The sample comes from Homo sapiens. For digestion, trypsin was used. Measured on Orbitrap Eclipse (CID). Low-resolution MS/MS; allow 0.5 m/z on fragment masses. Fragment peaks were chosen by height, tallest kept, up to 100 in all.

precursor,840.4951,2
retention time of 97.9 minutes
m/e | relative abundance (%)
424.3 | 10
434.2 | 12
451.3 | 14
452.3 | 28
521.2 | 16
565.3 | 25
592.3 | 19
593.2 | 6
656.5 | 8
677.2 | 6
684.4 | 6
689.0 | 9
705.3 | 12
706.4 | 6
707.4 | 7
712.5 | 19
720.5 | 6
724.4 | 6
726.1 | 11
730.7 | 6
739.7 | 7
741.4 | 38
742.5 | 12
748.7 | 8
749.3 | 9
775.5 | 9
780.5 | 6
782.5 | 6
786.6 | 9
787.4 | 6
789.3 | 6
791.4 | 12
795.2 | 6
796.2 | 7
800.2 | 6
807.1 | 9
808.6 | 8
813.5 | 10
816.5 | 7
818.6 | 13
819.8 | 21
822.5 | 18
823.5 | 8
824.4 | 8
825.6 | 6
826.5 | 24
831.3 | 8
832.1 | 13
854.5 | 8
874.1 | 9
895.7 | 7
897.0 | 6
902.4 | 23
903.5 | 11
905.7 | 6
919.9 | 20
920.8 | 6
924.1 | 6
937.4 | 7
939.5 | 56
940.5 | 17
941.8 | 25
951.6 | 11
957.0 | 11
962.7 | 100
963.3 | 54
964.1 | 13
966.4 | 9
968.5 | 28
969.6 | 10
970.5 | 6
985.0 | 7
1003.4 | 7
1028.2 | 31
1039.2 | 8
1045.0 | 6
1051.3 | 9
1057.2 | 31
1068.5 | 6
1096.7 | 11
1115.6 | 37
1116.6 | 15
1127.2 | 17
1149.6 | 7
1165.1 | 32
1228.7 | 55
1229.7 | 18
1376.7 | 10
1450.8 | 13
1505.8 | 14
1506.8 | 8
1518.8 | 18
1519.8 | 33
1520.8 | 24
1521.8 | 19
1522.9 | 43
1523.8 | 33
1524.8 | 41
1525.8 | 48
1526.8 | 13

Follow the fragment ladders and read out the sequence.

Given a precursor m/z of 840.4951 and a charge of 2+, the neutral mass equals 1678.976 Da.

We read the y series from the C-terminus, starting from water plus a proton (19.018):
y? 741.4: +722.4 = an unassigned stretch
y? 854.5: +113.1 = L/I
y? 968.5: +114.0 = N
y? 1115.6: +147.1 = F
y? 1228.7: +113.1 = L/I
From: last y ion; to: whole peptide (MH+); difference: 451.3 = F with the terminal +304.21

b series | from N-terminus | start H+ (1.007):
b1 452.3: +451.3 = F with the terminal +304.21
b2 565.3: +113.0 = L/I
b3 712.5: +147.2 = F
b4 826.5: +114.0 = N
b5 939.5: +113.0 = L/I
b7 1149.6: +210.1 = a gap that may be L/I + P (this step gives no order)
b9 1376.7: +227.1 = a gap that may be A + R, or L/I + N, or Q + V (this step gives no order)
b10 1505.8: +129.1 = E
Delta (MH+ - H2O - last b): 156.2 = R

That gives [TMTpro]-FLFNL<gap 210.1><gap 227.1>ER; these steps do not settle the rest. Read L as L or I.

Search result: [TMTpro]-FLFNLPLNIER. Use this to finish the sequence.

- PL: calculated 210.137, observed 210.1
- NI: calculated 227.127, observed 227.1
Whole peptide: calculated 1678.973 Da, measured 1678.976.

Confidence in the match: high
Peak assignments: 424.3 [a1] | 452.3 [b1] | 565.3 [b2] | 684.4 [a3] | 712.5 [b3] | 724.4 [y6-NH3] | 741.4 [y6] | 742.5 [y6 13C] | 826.5 [b4] | 854.5 [y7] | 939.5 [b5] | 940.5 [b5 13C] | 968.5 [y8] | 969.6 [y8 13C] | 1115.6 [y9] | 1116.6 [y9 13C] | 1149.6 [b7] | 1228.7 [y10] | 1229.7 [y10 13C] | 1376.7 [b9] | 1505.8 [b10] | 1506.8 [b10 13C]